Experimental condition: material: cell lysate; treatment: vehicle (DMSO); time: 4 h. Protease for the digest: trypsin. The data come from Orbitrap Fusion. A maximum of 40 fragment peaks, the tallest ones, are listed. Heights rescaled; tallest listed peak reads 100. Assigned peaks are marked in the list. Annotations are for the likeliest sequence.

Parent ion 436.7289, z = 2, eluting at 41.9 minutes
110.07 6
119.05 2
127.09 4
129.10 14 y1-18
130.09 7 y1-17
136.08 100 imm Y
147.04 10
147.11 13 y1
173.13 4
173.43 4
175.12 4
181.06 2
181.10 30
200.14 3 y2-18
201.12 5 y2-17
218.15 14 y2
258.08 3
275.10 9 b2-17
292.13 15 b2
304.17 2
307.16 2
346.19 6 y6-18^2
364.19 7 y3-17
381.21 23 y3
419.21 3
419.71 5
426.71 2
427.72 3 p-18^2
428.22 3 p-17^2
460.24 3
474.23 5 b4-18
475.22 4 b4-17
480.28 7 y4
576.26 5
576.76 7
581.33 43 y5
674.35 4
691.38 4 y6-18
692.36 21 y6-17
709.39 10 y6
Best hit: YQTVYAK (confidence 0.99)
Modifications: none
Formula: C41H61N9O12
Theoretical neutral mass: 871.4440 Da
Precursor error: -0.8 ppm
Share of listed intensity explained: 76%
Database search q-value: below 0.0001
Observed mass: 871.443 Da